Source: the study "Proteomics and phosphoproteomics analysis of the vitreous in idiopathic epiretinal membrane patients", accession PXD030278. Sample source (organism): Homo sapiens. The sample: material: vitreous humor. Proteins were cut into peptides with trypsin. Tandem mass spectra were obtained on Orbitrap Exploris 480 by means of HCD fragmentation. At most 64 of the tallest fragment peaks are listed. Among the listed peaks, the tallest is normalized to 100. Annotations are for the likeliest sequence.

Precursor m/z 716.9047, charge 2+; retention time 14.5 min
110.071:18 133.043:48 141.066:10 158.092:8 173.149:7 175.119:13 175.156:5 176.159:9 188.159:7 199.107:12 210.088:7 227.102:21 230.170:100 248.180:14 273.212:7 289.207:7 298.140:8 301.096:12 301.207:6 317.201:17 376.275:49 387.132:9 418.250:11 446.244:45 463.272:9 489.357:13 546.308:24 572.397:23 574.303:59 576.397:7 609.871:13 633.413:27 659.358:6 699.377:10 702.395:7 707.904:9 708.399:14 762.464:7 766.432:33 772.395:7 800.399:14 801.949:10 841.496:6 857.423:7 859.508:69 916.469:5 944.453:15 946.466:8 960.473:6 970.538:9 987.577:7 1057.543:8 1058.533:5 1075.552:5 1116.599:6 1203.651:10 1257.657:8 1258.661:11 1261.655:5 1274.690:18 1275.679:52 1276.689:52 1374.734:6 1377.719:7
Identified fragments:
- int(PE-28), 199.11
- int(PE), 227.10
- whole tag, 230.17
- a1, 289.21
- b1, 317.20
- y1, 376.28
- a2, 418.25
- b2, 446.24
- y2, 489.36
- a3, 546.31
- b3, 574.30
- y3, 576.40
- y4, 633.41
- p-18^2+, 707.90
- p-17^2+, 708.40
- y5, 762.46
- b5, 800.40
- y6-18, 841.50
- b6, 857.42
- y6, 859.51
- b7, 944.45
- y7-17, 970.54
- y7, 987.58
- b8, 1057.54
- y8, 1116.60
ID: [TMT6plex]-SEQPEGSLK[TMT6plex]
Est. probability: 0.99
Alternatives: n/a
Modified residues: a TMT 6/10/11-plex tag on the N-terminus and a TMT 6/10/11-plex tag on K9; Formula: C56[13C]8H107N13[15N]2O21; Calculated mass: 1431.7975 Da; Intensity explained: 53%; Backbone bonds with an ion: 8 of 8; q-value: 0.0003; Source protein: Pappalysin-2 (PAPPA2, Q9BXP8); Location: 1250-1258; Observed mass: 1431.795 Da